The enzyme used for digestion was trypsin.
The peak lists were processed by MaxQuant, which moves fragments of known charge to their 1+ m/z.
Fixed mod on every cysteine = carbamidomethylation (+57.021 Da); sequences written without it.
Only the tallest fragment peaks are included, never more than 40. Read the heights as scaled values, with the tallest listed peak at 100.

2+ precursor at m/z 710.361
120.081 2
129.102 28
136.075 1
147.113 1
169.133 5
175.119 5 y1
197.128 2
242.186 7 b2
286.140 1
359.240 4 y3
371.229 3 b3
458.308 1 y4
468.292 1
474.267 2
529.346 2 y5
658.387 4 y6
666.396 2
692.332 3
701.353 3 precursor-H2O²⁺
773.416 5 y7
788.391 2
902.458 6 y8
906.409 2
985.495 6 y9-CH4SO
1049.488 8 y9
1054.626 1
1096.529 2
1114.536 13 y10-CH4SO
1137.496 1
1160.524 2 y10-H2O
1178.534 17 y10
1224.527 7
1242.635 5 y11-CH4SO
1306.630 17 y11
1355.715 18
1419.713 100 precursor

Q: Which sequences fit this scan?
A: LKEM[+15.9949]EDEAVALR - very high

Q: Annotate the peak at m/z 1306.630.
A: Ion y11 is the peak at m/z 1306.630: the last 11 residues (KEMEDEAVALR), charge 1+.